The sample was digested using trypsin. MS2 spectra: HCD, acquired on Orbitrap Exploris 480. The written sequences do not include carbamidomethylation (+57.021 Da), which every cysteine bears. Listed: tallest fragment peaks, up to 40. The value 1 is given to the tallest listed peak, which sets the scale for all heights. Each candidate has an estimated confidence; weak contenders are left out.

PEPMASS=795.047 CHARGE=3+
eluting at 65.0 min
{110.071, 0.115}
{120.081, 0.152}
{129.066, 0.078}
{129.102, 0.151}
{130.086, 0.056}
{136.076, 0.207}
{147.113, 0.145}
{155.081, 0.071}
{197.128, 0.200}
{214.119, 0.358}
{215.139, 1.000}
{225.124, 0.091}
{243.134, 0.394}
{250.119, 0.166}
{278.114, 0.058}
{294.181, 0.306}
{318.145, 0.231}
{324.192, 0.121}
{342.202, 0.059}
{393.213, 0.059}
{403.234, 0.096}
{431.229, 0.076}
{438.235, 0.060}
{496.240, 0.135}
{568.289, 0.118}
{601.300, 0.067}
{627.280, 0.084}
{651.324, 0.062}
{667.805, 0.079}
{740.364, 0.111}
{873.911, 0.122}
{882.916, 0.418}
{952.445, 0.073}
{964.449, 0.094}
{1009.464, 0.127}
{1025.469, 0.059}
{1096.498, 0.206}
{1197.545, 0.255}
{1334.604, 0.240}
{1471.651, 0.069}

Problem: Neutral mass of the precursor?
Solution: It is 2382.119 Da, since (m/z − 1.00728) × 3 gives that value.

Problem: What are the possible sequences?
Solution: EIVNYPGYIHTSGPDLMSDFK [confident, 99%]

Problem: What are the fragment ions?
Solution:
| m/z | ion |
|---|---|
| 215.139 | a2+ |
| 882.916 | y16++ |
| 243.134 | b2+ |
| 214.119 | int VN |
| 294.181 | y2+ |
| 1197.545 | y11+ |
| 1334.604 | y12+ |
| 318.145 | int YPG |
| 136.076 | immonium Y |
| 1096.498 | y10+ |
| 250.119 | int NY-CO |
| 120.081 | immonium F |
| 129.102 | y1-H2O+ |
| 147.113 | y1+ |
| 496.240 | y4+ |
| 1009.464 | y9+ |
| 873.911 | y16-H2O++ |
| 324.192 | b3-H2O+ |
| 568.289 | int PGYIH |
| 110.071 | immonium H |
| 740.364 | y6+ |
| 964.449 | y17++ |
| 225.124 | b2-H2O+ |
| 627.280 | y5+ |
| 667.805 | y12++ |
| 431.229 | int PGYI |
| 952.445 | y8+ |
| 155.081 | int PG |
| 601.300 | b5-H2O+ |
| 438.235 | b4-H2O+ |
| 342.202 | b3+ |
| 278.114 | int NY |
| 130.086 | y1-NH3+ |